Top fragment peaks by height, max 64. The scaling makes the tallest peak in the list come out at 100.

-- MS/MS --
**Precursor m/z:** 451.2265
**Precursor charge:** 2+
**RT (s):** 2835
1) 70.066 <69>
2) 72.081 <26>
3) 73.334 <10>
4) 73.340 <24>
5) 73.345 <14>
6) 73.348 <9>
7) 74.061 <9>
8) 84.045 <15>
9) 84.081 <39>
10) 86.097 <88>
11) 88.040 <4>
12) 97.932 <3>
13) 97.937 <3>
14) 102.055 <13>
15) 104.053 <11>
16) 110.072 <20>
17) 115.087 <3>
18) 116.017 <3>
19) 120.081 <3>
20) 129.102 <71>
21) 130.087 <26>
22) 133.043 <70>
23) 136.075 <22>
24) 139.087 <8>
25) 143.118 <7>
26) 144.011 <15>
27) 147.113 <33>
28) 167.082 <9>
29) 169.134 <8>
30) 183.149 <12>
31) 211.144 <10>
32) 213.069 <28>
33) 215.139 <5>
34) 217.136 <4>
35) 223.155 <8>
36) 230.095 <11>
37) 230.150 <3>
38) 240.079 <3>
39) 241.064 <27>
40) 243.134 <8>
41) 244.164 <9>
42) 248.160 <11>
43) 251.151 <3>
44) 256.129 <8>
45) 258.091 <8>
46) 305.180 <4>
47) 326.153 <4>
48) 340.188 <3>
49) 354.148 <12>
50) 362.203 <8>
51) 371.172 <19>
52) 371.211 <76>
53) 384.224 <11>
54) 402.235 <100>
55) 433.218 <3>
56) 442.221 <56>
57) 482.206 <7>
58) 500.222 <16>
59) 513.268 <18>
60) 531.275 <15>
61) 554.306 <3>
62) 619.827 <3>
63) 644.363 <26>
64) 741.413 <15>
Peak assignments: 147.11 is y1 +K, 248.16 is y2 +T, 305.18 is y3 +G, 402.24 is y4 +P, 531.28 is y5 +E, 644.36 is y6 +L, 741.41 is y7 +P, 371.21 is y7++, 258.09 is b2 +C(+57.02)P, 371.17 is b3 +L, 500.22 is b4 +E, 129.10 is y1-H2O, 130.09 is y1-NH3, 230.15 is y2-H2O, 384.22 is y4-H2O, 513.27 is y5-H2O, 362.20 is y7-H2O++, 240.08 is b2-H2O, 482.21 is b4-H2O, 133.04 is a1, 230.10 is a2, 442.22 is precursor-H2O++, 183.15 is internal PL-CO, 211.14 is internal PL, 215.14 is internal LE-CO, 243.13 is internal LE, 256.13 is internal PGT, 340.19 is internal PLE, 70.07 is immonium P, 74.06 is immonium T, 84.05 is immonium E-H2O, 84.08 is immonium K-NH3, 86.10 is immonium L/I, 102.06 is immonium E
Best candidate: C(+57.02)PLEPGTK (99%)
PTMs: carbamidomethylation on C1
Formula: C38H64N10O13S
Calculated monoisotopic mass: 900.4375 Da
Mass error: +1.0 ppm
Residues whose order the peaks leave open: none

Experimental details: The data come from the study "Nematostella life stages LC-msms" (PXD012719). The sample was sourced from Nematostella vectensis. For digestion, trypsin was used. Data were collected with HCD fragmentation on Q Exactive.